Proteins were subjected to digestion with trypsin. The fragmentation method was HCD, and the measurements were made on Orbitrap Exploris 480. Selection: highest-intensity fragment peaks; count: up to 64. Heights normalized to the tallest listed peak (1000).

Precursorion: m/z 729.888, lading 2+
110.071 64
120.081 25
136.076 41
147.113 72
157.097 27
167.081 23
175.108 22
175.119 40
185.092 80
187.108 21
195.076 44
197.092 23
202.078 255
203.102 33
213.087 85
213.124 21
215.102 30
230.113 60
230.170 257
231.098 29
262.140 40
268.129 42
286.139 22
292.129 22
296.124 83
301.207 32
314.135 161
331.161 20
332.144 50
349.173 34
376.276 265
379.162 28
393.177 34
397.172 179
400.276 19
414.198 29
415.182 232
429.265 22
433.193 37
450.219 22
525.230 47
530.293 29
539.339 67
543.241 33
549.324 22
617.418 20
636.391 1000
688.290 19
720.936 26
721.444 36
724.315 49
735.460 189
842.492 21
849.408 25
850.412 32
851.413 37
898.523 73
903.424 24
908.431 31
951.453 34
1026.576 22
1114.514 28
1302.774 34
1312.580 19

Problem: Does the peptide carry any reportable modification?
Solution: Yes, the peptide is modified: acetylation on the N-terminus and a TMT 6/10/11-plex tag on K10.

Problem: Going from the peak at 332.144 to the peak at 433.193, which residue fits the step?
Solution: Measured gap 101.049 versus residue mass 101.048: a match to threonine (T).

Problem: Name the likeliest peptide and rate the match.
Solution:
1. (+42.01)-STTTQYVPYK(+229.16) - near certain

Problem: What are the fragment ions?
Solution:
imm(Y)	136.076
a2	203.102
b2-H2O	213.087
internal TQ	230.113
tag ion	230.170
b2	231.098
internal QY	292.129
b3-H2O	314.135
internal TTQ	331.161
b3	332.144
y1	376.276
internal TQY	393.177
b4-H2O	415.182
b4	433.193
y2	539.339
b5-H2O	543.241
y3	636.391
b6	724.315
y4	735.460
y5	898.523
y6	1026.576